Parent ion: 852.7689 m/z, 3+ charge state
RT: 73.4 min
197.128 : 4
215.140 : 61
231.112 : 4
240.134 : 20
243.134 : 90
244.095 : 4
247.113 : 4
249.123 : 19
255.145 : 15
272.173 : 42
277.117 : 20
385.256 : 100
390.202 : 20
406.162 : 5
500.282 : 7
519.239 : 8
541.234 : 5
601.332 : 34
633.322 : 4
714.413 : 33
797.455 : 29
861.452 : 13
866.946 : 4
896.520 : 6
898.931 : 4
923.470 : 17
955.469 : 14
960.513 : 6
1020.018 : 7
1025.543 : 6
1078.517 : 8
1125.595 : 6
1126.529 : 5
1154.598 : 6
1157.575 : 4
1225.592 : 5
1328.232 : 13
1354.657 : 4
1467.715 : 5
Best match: IEFEKLDQITVEEVM[Oxidation]LTDIPR with a sodium ion in place of a proton (+21.982 Da); the site is not settled
P(correct): 90%
Other possibilities: none
From protein: Cyclic di-AMP receptor B (darB, O31698)
Protein positions: 76-96
Protein's organism: Bacillus subtilis
Neutral mass: 2555.285 Da
Peak assignments: {"385.256": "y3", "243.134": "b2", "215.140": "a2", "272.173": "y2", "601.332": "y5", "714.413": "y6", "797.455": "y7-CH4SO", "277.117": "int. EF", "390.202": "b3", "249.123": "int. EF-CO", "255.145": "y2-NH3", "955.469": "y16^2", "861.452": "y7", "519.239": "b4", "1020.018": "b17-H2O^2", "500.282": "y4", "960.513": "y8", "896.520": "y8-CH4SO", "1154.598": "y10-CH4SO", "1467.715": "b12", "406.162": "int. EFE", "1157.575": "y19^2", "898.931": "y15^2", "247.113": "int. VM[Oxidation]"}

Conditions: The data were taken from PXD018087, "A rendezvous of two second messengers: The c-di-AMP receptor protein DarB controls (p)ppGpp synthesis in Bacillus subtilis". The biological material was derived from Bacillus subtilis subsp. subtilis str. 168. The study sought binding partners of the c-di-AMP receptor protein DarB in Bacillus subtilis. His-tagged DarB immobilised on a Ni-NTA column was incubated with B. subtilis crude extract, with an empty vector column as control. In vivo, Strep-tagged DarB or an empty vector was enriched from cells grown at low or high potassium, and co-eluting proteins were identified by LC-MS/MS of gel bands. Sample details: strain: 168; material: affinity pull-down eluate; extract: SDS-PAGE gel band, in-gel trypsin digest. Digestion was done with trypsin. The fragmentation method was HCD.